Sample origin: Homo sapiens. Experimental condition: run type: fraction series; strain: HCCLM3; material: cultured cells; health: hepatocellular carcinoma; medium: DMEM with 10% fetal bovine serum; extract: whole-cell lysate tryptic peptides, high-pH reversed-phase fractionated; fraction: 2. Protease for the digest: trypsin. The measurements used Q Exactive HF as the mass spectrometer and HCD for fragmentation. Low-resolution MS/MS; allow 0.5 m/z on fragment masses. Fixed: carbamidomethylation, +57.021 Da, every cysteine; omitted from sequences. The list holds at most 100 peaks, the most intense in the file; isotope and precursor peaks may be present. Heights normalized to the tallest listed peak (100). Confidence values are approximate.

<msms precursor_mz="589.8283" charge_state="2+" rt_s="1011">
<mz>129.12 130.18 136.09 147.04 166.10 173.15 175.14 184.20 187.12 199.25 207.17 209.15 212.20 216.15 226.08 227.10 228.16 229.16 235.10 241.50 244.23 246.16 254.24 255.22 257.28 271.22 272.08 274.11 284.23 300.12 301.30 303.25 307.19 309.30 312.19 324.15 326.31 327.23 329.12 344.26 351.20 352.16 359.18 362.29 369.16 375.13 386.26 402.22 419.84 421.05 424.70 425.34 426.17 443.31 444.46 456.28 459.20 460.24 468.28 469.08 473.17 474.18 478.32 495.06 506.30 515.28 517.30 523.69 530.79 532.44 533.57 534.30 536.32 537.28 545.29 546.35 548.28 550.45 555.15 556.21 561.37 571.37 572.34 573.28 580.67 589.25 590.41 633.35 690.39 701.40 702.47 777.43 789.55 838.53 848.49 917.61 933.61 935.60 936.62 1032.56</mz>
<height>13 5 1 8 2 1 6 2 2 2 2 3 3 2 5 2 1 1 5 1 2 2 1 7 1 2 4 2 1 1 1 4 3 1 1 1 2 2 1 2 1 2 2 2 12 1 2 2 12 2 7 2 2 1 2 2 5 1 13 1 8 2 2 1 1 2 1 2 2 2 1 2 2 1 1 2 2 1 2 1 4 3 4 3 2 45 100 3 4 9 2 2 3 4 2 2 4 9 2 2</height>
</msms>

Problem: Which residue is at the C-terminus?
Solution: K (lysine).

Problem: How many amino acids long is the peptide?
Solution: It has 11 residues.

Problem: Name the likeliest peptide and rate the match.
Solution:
1. DKPHGEIVGVK [0.99]

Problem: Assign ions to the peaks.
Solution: 129.12 -> y1-H2O | 147.04 -> y1 | 216.15 -> a2 | 226.08 -> b2-H2O | 244.23 -> b2 | 246.16 -> y2 | 303.25 -> y3 | 402.22 -> y4 | 419.84 -> y8++ | 468.28 -> y9++ | 478.32 -> b4 | 517.30 -> b5-H2O | 701.40 -> y7 | 702.47 -> y7 M+1 | 777.43 -> b7 | 838.53 -> y8 | 917.61 -> y9-H2O | 933.61 -> b9 | 935.60 -> y9 | 936.62 -> y9 M+1 | 1032.56 -> b10

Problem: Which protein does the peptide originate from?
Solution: Sterile alpha motif domain-containing protein 9-like (SAMD9L, Q8IVG5), residues 243 to 253.

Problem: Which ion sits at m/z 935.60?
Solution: m/z 935.60, ion y9, the last 9 residues (PHGEIVGVK), charge 1+.

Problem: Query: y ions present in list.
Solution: y1, y2, y3, y4, y7, y8 and y9.

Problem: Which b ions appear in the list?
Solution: b2, b4, b7, b9 and b10.